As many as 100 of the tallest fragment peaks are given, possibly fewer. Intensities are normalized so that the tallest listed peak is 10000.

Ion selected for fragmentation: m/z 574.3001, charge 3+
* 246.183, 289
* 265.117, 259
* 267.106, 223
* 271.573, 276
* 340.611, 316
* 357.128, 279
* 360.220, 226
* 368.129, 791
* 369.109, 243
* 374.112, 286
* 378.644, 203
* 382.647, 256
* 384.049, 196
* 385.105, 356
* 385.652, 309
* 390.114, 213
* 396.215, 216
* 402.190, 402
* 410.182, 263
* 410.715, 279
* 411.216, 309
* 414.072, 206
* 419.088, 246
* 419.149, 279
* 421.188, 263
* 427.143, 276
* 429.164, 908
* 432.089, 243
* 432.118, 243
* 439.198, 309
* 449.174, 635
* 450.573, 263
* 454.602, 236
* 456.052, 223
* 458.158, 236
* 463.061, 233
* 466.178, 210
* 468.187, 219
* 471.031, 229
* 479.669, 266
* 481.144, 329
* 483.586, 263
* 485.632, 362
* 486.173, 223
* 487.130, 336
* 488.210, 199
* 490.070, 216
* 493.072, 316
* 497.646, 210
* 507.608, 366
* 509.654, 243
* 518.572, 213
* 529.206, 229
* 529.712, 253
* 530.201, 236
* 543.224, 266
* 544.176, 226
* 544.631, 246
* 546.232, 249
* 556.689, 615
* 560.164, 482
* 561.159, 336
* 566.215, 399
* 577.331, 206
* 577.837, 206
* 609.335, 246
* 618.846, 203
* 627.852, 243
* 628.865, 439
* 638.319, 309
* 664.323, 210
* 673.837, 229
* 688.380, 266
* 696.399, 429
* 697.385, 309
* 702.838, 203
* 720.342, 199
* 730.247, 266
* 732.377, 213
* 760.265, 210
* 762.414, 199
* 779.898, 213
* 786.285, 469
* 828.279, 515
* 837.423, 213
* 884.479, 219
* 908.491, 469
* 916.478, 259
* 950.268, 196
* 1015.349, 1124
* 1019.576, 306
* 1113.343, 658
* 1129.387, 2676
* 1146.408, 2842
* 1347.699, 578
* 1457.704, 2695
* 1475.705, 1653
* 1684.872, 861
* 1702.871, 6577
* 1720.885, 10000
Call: EAEHTIRPIPTDDVK (fairly confident)
Modified residues: none
Elemental formula: C74H121N21O26
Monoisotopic mass: 1719.8792 Da
Precursor mass error: -0.4 ppm
Bonds covered: 6 of 14
Organism: Caulobacter vibrioides
Observed mass: 1719.878 Da
Residues whose order the peaks leave open: E1-A2, I6-R7, P8-D13, V14-K15
Fragment annotation: 1720.885: prec+; 1457.704: b13-H2O+; 1475.705: b13+; 449.174: b4-H2O+; 696.399: y12++; 507.608: y13+++; 246.183: y2+; 916.478: b8-H2O+; 627.852: y11++; 884.479: y8+; 837.423: b7+; 577.331: y10++; 577.837: y10++ iso1; 618.846: y11-H2O++

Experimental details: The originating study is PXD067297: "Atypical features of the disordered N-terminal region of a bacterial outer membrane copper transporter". The sample derives from Caulobacter vibrioides NA1000. Experimental condition: strain: NA1000; medium: PYE. Enzyme: trypsin. Data were collected on timsTOF Pro.